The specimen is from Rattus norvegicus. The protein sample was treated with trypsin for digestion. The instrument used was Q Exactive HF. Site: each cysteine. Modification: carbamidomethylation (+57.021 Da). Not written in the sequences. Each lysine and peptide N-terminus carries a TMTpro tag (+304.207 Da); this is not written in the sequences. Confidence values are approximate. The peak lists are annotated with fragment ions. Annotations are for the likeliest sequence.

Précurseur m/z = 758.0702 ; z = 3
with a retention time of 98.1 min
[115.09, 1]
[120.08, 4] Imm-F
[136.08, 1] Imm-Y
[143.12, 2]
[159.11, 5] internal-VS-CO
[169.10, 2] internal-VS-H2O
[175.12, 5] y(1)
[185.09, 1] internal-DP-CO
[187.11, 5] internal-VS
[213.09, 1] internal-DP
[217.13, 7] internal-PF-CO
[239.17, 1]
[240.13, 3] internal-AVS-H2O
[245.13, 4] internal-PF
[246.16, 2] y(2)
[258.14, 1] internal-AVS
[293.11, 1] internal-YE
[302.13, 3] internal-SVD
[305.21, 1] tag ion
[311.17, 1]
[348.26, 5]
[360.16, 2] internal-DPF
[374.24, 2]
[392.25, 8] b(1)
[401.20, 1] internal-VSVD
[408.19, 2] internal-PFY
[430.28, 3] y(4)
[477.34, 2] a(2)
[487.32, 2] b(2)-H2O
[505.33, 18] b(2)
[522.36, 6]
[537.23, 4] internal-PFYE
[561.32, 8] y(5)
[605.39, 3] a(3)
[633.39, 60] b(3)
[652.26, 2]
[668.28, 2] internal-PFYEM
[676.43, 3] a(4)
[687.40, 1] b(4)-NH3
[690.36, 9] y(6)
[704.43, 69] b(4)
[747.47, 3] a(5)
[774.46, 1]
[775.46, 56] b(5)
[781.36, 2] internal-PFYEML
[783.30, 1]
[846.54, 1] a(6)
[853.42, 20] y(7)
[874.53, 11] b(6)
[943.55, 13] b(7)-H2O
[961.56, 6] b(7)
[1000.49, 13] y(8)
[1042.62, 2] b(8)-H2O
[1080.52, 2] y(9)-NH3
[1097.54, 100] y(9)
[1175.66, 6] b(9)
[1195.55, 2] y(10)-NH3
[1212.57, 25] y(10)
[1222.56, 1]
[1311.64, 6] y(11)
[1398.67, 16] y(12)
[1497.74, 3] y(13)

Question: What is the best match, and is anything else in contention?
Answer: SIQAAVSVDPFYEMLAAR (confidence 99%)

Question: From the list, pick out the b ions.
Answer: b1, b2, b3, b4, b5, b6, b7 and b9.

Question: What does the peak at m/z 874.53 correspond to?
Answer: That's b(6) at m/z 874.53, in other words the first 6 residues (SIQAAV), charge 1+.

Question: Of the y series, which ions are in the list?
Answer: y1, y2, y4, y5, y6, y7, y8, y9, y10, y11, y12 and y13.

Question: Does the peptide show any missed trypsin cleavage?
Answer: Zero missed sites.